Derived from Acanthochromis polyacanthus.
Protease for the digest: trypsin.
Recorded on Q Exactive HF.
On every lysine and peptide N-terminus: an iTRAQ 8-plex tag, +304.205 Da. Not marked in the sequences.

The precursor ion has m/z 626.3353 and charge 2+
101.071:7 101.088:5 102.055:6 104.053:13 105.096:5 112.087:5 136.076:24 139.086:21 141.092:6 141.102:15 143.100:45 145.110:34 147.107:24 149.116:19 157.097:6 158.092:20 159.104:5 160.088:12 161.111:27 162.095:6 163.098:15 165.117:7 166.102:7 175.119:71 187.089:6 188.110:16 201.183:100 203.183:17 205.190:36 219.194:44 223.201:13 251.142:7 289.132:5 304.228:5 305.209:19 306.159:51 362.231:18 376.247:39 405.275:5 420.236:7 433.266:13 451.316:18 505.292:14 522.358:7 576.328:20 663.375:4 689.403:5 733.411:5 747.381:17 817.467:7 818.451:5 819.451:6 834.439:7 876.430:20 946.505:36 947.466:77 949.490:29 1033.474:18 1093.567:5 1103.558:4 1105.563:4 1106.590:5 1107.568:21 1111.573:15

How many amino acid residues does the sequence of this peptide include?
It has 8 residues.

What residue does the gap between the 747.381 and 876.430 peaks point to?
The difference is 129.049, which corresponds to glutamate (E), residue mass 129.043.

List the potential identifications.
AEALQEMR
Posterior probability: 0.99
Next best: none close

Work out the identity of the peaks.
m/z 101.071: immonium Q
m/z 102.055: immonium E
m/z 104.053: immonium M
m/z 112.087: immonium R-NH3
m/z 158.092: y1-NH3
m/z 175.119: y1
m/z 289.132: y2-NH3
m/z 305.209: tag ion
m/z 306.159: y2
m/z 376.247: b1
m/z 505.292: b2
m/z 576.328: b3
m/z 689.403: b4
m/z 747.381: y6
m/z 817.467: b5
m/z 876.430: y7
m/z 946.505: b6

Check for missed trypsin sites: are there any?
No, none.

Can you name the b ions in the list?
b1, b2, b3, b4, b5 and b6.